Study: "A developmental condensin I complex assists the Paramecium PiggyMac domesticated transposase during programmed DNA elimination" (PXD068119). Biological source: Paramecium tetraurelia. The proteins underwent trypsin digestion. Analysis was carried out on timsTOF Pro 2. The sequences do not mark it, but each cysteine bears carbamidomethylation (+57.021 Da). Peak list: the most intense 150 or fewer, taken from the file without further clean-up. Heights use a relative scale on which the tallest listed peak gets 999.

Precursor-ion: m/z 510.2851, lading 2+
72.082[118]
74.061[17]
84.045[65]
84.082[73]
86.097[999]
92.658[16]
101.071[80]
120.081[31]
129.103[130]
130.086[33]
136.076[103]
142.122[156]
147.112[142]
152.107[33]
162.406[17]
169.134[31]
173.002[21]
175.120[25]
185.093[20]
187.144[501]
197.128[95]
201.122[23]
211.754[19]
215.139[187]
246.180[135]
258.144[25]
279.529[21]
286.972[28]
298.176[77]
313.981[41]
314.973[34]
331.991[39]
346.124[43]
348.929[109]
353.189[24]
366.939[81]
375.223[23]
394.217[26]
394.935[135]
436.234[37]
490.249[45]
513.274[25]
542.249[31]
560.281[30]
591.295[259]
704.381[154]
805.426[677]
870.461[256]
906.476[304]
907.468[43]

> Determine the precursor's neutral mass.
The neutral mass is 1018.556 Da, from (m/z − 1.00728) × 2.

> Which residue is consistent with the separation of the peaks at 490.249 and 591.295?
That is a gap of 101.046, so it matches threonine (T) (residue mass 101.048).

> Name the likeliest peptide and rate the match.
ITTLTDEVK
How sure: almost certain

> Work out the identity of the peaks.
72.082 = imm. V; 74.061 = imm. T; 84.045 = imm. E-H2O; 84.082 = imm. K-NH3; 86.097 = imm. L/I; 129.103 = y(1)-H2O; 130.086 = y(1)-NH3; 147.112 = y(1); 187.144 = a(2); 197.128 = b(2)-H2O; 215.139 = b(2); 246.180 = y(2); 298.176 = b(3)-H2O; 346.124 = internal TDE; 375.223 = y(3); 394.217 = y(7)-H2O²⁺; 490.249 = y(4); 591.295 = y(5); 704.381 = y(6); 805.426 = y(7); 906.476 = y(8)

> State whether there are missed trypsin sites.
None present.

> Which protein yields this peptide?
Uncharacterized protein (GSPATT00001269001, A0CWA0), residues 131 to 139.

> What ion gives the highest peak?
The peak at m/z 86.097 is the ion imm. L/I, which here means the immonium ion of leucine or isoleucine.